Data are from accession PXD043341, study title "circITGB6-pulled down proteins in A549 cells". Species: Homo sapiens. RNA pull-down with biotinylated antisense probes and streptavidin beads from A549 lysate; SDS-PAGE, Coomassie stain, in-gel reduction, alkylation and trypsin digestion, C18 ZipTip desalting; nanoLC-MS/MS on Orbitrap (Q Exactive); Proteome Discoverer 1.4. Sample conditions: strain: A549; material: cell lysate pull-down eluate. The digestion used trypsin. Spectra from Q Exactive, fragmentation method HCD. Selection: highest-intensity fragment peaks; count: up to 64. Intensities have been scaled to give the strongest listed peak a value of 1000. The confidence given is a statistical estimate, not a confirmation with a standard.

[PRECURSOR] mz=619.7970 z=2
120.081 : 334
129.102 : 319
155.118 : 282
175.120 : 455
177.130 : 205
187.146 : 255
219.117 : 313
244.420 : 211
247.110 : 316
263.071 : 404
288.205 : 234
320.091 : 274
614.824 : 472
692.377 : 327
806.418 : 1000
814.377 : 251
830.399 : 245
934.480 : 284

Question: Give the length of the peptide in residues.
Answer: Peptide length = 11 residues.

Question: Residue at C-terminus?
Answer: Arginine, R.

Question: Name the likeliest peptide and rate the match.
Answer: M(+15.99)DGINAAFLDR (0.99)

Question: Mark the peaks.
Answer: 120.081 (F immonium) | 175.120 (y1) | 263.071 (b2) | 320.091 (b3) | 692.377 (y6) | 806.418 (y7)

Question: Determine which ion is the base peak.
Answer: It is y7 at m/z 806.418: the last 7 residues (NAAFLDR), charge 1+.

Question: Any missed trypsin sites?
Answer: Zero.

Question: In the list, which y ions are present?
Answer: y1, y6 and y7.

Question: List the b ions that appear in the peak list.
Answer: b2 and b3.